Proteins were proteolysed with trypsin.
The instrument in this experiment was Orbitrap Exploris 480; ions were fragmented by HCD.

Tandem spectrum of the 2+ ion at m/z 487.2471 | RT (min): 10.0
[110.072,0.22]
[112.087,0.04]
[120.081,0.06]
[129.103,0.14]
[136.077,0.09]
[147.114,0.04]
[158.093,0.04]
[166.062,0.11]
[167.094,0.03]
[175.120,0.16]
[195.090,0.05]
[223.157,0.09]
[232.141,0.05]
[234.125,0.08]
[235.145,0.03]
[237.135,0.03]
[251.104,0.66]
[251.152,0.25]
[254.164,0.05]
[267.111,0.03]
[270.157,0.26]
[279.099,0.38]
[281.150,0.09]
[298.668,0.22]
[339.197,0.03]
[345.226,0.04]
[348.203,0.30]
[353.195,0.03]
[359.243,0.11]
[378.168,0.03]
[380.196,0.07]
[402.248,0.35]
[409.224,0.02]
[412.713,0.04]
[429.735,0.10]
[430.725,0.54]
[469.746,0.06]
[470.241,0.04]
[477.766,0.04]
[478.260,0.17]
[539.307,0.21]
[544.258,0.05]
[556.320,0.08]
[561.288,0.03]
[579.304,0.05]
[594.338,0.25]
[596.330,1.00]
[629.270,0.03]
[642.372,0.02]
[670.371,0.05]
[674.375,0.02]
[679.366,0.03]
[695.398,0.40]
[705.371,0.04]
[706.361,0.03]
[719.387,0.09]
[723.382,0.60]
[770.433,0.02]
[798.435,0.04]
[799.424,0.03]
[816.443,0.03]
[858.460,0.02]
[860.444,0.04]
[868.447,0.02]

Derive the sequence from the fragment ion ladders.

Precursor neutral mass is 972.480 Da (m/z 487.2471, charge state 2+).

y ladder as read from the C-terminus, with water plus a proton (19.018) as the base:
y1 175.120: +156.102 = R
y2 232.141: +57.021 = G
y3 345.226: +113.085 = L/I
y4 402.248: +57.022 = G
y5 539.307: +137.059 = H
y6 596.330: +57.023 = G
y7 695.398: +99.068 = V
y8 858.460: +163.062 = Y
Remaining mass between the last y ion and MH+: 115.03 = D

b-ion ladder, read starting at the N-terminus, from a single proton (1.007):
b2 279.099: +278.092 = maybe D + Y, or F + M, or M + M(+15.99); order not shown
b3 378.168: +99.069 = V
b ion 629.270: +251.102 = maybe H + N; order not shown
Taking water and the last b ion from MH+ leaves 326.21 = a gap, not read here

For the matched peptide, DYVGHGIGR, the calculated mass is 972.478 Da. Telling L from I takes more than these masses.

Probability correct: 0.99
Labelled peaks: 596.330: y6, 251.104: a2, 695.398: y7, 279.099: b2, 402.248: y4, 348.203: y7(2+), 270.157: y5(2+), 110.072: immonium H, 298.668: y6(2+), 539.307: y5, 175.120: y1, 429.735: y8(2+), 136.077: immonium Y, 232.141: y2, 195.090: internal GH, 579.304: y6-NH3, 345.226: y3, 158.093: y1-NH3, 112.087: immonium R-NH3, 167.094: internal GH-CO, 629.270: b6, 378.168: b3, 858.460: y8